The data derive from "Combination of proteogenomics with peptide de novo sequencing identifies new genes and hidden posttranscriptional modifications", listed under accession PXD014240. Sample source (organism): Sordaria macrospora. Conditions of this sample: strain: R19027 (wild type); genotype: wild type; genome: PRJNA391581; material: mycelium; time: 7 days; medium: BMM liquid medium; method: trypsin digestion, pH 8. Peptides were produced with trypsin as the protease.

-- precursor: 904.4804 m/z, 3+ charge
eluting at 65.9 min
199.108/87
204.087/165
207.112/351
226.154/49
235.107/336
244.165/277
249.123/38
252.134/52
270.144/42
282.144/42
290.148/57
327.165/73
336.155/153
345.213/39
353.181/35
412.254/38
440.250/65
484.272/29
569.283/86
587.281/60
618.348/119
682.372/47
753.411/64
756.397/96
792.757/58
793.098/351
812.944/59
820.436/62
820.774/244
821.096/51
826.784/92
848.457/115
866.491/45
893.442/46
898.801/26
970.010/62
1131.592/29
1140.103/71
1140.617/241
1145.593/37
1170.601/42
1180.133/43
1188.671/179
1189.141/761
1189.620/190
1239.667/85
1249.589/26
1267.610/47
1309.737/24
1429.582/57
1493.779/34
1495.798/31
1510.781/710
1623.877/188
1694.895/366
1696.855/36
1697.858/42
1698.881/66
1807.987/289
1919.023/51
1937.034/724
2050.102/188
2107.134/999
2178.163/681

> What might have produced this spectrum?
{"SFTPTAGIELAIPSRPATPADATTTPK": "99%"}

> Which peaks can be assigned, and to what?
199.11	TP internal
207.11	a_2
226.15	y_2-H2O
235.11	b_2
244.17	y_2
249.12	FT internal
252.13	PTA-H2O internal
270.14	PTA internal
327.17	PTAG internal
336.16	b_3
345.21	y_3
440.25	PTAGI internal
587.28	b_6-H2O
618.35	y_6
792.76	y_24^3+
898.80	prec-NH3^3+
1131.59	y_23-NH3^2+
1140.10	y_23^2+
1170.60	y_12
1180.13	y_24-NH3^2+
1493.78	y_15-NH3
1510.78	y_15
1623.88	y_16
1694.90	y_17
1807.99	y_18
1919.02	y_19-H2O
1937.03	y_19
2050.10	y_20
2107.13	y_21
2178.16	y_22